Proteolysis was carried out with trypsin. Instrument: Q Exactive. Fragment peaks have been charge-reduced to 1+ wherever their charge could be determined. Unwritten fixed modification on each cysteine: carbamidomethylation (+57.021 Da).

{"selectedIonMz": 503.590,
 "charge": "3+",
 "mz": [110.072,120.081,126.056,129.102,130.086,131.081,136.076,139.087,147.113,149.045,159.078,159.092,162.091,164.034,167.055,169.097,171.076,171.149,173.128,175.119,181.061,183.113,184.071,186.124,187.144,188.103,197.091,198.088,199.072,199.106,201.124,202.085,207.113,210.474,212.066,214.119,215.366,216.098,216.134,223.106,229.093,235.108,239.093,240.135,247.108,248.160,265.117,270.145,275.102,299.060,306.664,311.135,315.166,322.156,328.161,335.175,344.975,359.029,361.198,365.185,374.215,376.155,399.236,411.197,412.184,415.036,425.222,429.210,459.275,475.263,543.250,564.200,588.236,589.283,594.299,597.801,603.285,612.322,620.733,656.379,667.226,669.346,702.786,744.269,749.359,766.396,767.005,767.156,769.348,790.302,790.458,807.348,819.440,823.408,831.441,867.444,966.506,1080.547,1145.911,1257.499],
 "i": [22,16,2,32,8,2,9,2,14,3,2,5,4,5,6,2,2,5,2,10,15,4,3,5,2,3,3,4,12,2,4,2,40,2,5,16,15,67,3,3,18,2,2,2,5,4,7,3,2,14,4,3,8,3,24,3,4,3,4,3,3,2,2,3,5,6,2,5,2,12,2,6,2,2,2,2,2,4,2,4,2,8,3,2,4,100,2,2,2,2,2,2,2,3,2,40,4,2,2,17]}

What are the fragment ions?
110.072 -> immonium H | 173.128 -> int. VT-CO | 175.119 -> y1 | 183.113 -> int. VT-H2O | 186.124 -> int. VN-CO | 188.103 -> a2 | 198.088 -> b2-H2O | 199.072 -> b2-NH3 | 199.106 -> int. TP | 201.124 -> int. VT | 214.119 -> int. VN | 216.098 -> b2 | 229.093 -> int. NN | 306.664 -> y5(2+) | 315.166 -> b3 | 328.161 -> int. VNN | 335.175 -> y6(2+) | 374.215 -> y3 | 411.197 -> b4-H2O | 412.184 -> b4-NH3 | 425.222 -> y8-H2O(2+) | 429.210 -> b4 | 475.263 -> y4 | 543.250 -> b5 | 597.801 -> y11(2+) | 612.322 -> y5 | 669.346 -> y6 | 766.396 -> y7 | 867.444 -> y8 | 966.506 -> y9 | 1080.547 -> y10

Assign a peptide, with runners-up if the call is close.
SQVNNVTPGHTAQR, 99%

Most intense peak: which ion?
The identity of the m/z 766.396 peak is y7: the last 7 residues (PGHTAQR), charge 1+.

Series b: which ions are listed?
b2, b3, b4 and b5.

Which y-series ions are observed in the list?
y1, y3, y4, y5, y6, y7, y8, y9, y10 and y11.

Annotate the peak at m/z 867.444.
The annotation at m/z 867.444 is y8, which stands for the last 8 residues (TPGHTAQR), charge 1+.